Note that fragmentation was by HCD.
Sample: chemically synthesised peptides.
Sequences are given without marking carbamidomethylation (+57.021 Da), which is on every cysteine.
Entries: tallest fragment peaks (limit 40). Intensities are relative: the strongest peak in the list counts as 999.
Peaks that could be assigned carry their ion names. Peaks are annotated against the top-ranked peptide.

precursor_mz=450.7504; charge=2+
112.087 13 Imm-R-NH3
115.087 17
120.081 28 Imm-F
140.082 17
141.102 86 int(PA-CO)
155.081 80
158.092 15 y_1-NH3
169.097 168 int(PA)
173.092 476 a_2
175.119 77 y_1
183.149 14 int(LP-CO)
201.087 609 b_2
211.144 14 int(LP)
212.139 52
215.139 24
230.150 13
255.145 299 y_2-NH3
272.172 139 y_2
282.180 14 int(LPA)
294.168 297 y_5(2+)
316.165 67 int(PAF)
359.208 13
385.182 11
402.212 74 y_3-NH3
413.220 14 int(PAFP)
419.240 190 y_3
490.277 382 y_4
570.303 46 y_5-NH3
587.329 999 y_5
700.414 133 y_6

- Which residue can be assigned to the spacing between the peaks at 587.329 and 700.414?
  Here the gap is 113.085, a match for leucine or isoleucine (L/I) with its residue mass of 113.084.

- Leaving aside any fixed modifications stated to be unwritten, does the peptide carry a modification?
  No, nothing to report.

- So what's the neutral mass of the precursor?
  With 1.00728 as the proton mass, (m/z − 1.00728) × 2 = 899.486 Da.

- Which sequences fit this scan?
  - AELPAFPR (99%)